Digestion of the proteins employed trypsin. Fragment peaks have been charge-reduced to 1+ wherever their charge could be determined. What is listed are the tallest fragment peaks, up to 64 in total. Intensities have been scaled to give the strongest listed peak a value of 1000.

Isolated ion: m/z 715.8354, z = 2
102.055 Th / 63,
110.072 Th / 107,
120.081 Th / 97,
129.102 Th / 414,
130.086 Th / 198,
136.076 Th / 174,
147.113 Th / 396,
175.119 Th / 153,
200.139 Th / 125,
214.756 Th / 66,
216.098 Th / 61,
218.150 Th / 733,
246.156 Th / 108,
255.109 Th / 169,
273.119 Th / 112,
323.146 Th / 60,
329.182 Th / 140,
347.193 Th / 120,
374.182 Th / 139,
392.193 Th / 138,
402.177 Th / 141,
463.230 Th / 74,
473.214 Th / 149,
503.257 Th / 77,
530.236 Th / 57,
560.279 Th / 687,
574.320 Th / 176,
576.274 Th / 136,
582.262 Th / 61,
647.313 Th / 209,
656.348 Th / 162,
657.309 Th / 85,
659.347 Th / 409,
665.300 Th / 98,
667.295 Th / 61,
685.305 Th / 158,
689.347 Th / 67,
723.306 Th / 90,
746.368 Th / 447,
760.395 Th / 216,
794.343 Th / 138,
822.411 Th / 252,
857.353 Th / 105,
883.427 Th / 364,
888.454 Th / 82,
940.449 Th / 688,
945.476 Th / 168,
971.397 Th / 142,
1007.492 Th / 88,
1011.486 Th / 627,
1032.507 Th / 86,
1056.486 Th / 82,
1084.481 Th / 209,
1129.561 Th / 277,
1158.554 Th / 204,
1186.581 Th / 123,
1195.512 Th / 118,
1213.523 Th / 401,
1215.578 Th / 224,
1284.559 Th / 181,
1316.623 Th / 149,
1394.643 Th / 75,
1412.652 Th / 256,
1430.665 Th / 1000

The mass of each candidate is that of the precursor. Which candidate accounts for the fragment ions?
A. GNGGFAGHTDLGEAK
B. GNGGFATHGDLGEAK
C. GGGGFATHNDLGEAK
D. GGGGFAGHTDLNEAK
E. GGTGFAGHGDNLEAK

Choice E (GGTGFAGHGDNLEAK).

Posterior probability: 0.99
Ion assignments: imm E = 102.055; imm H = 110.072; imm F = 120.081; y1-H2O = 129.102; y1-NH3 = 130.086; y1 = 147.113; y2-H2O = 200.139; b3 = 216.098; y2 = 218.150; b4-H2O = 255.109; b4 = 273.119; AGHG internal = 323.146; y3-H2O = 329.182; y3 = 347.193; b5-H2O = 402.177; b6-H2O = 473.214; b7-H2O = 530.236; y5 = 574.320; a8 = 657.309; b8-H2O = 667.295; b8 = 685.305; y6 = 689.347; y7 = 746.368; b10 = 857.353; y8 = 883.427; y9 = 940.449; b11 = 971.397; y10 = 1011.486; a12 = 1056.486; b12 = 1084.481; y11 = 1158.554; b13-H2O = 1195.512; b13 = 1213.523; y12 = 1215.578; b14 = 1284.559; y13 = 1316.623; parent = 1430.665